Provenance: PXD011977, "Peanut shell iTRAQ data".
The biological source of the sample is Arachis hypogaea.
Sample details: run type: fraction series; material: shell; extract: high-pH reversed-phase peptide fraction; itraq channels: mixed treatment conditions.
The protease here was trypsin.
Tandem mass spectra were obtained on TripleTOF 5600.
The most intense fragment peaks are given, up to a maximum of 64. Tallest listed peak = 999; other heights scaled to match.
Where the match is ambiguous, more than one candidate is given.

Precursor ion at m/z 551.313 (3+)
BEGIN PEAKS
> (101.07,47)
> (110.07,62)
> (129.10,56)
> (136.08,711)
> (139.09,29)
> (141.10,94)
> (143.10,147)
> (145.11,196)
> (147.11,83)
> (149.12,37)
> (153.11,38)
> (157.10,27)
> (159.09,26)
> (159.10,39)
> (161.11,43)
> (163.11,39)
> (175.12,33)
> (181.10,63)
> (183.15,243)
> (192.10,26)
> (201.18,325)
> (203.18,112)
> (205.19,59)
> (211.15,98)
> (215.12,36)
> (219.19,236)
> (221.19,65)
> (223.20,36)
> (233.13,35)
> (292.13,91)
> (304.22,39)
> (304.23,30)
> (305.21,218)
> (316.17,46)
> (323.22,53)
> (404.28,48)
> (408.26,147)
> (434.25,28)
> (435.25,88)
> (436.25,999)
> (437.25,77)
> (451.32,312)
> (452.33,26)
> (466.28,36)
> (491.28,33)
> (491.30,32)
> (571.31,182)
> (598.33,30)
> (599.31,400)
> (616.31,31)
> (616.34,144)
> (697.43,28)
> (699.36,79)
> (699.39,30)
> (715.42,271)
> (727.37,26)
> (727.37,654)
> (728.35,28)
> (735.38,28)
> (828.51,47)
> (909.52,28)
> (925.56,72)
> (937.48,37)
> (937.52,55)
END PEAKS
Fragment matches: 451.32 [y1], 715.42 [y3], 828.51 [y4], 925.56 [y5], 436.25 [b1], 599.31 [b2], 727.37 [b3], 408.26 [a1], 571.31 [a2], 101.07 [imm Q], 136.08 [imm Y], 305.21 [intact tag]
Likeliest peptide: (itraq8)-MYQPLYTK(itraq8)
Certainty: very strong
Theoretical neutral mass: 1650.9265 Da
Matched intensity: 54%
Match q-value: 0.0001
Neutral mass: 1650.917 Da
Stretches of unproven order: Y6-T7